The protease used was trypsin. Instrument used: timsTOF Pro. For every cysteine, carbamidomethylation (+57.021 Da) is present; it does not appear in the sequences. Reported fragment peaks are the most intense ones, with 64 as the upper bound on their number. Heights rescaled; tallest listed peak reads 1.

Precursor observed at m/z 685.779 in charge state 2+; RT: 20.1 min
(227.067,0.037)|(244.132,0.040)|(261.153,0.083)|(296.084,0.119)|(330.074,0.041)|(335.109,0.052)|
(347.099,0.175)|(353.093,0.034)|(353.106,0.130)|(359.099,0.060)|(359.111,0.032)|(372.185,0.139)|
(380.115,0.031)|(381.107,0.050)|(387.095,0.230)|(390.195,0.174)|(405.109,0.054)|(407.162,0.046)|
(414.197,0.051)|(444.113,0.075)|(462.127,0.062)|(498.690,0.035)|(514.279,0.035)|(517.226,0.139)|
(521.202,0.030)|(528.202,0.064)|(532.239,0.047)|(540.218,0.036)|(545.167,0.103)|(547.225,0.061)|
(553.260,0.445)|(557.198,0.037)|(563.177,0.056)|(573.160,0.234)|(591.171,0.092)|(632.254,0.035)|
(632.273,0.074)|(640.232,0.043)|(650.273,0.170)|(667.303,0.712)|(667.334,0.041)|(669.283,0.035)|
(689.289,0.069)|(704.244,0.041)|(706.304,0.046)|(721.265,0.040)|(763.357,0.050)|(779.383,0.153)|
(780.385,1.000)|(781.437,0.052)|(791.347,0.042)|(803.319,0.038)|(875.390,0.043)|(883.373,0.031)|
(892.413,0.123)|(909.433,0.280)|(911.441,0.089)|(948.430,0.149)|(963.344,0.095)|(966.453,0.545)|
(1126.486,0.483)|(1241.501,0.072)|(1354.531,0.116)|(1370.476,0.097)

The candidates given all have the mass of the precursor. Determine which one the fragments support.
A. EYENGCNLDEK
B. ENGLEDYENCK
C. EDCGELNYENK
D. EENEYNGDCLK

C, which is EDCGELNYENK.

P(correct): 0.99
Ion assignments: 227.067 -> b2-H2O+, 244.132 -> y2-NH3+, 261.153 -> y2+, 347.099 -> internal CGE, 372.185 -> y3-H2O+, 387.095 -> b3-H2O+, 390.195 -> y3+, 405.109 -> b3+, 414.197 -> internal GELN, 444.113 -> b4-H2O+, 462.127 -> b4+, 521.202 -> internal NYEN, 553.260 -> y4+, 563.177 -> a5+, 573.160 -> b5-H2O+, 591.171 -> b5+, 650.273 -> y5-NH3+, 667.303 -> y5+, 704.244 -> b6+, 763.357 -> y6-NH3+, 780.385 -> y6+, 892.413 -> y7-NH3+, 909.433 -> y7+, 948.430 -> y8-H2O+, 963.344 -> b8-H2O+, 966.453 -> y8+, 1126.486 -> y9+, 1241.501 -> y10+